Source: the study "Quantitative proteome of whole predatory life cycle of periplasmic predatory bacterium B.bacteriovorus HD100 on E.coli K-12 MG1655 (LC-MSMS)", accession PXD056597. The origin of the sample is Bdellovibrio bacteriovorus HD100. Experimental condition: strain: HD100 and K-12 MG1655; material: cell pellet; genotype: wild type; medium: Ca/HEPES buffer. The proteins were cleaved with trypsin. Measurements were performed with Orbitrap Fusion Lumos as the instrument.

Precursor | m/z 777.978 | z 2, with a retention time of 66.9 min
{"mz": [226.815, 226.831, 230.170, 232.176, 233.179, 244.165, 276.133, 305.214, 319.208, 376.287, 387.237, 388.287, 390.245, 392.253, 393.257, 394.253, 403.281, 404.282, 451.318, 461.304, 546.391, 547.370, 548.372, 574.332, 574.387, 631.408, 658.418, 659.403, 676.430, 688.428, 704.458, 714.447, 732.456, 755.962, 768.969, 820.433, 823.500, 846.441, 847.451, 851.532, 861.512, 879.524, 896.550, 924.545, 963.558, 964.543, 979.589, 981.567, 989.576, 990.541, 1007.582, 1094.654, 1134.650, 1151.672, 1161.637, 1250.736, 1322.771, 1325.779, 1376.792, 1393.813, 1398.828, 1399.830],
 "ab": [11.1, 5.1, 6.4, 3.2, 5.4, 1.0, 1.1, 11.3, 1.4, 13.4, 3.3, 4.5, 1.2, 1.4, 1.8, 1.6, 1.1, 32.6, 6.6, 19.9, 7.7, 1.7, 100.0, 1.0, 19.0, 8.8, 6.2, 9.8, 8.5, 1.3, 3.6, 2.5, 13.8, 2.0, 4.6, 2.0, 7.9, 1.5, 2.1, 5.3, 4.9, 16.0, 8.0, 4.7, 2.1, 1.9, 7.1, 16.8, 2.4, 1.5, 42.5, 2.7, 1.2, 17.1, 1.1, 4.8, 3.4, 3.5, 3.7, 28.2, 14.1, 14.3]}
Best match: [TMTpro]-VGIGTFQPK[TMTpro]
Confidence in the match: 0.99
Modified residues: a TMTpro tag on the N-terminus and a TMTpro tag on K9; Elemental formula: C60[13C]14H121N13[15N]4O18; Monoisotopic mass: 1553.9427 Da; Matched intensity: 74%; Bond coverage: 8 of 8; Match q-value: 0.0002; From protein: Serine protein kinase (prkA, Q6MR70); Position in protein: 248-256; Organism: Bdellovibrio bacteriovorus; Neutral mass: 1553.941 Da
Fragment ions:
- 548.372: y2
- 1007.582: b7
- 404.282: b1
- 461.304: b2
- 574.387: b3
- 1151.672: y8
- 981.567: y6
- 879.524: b6
- 732.456: b5
- 376.287: a1
- 305.214: cleaved tag
- 659.403: y3-NH3
- 631.408: b4
- 676.430: y3
- 823.500: y4
- 546.391: a3
- 979.589: a7
- 451.318: y1
- 658.418: y3-H2O
- 851.532: a6
- 861.512: b6-H2O
- 924.545: y5
- 768.969: prec-H2O 2+
- 704.458: a5
- 1094.654: y7
- 714.447: b5-H2O
- 989.576: b7-H2O
- 963.558: y6-H2O
- 964.543: y6-NH3
- 1134.650: y8-NH3
- 276.133: int. FQ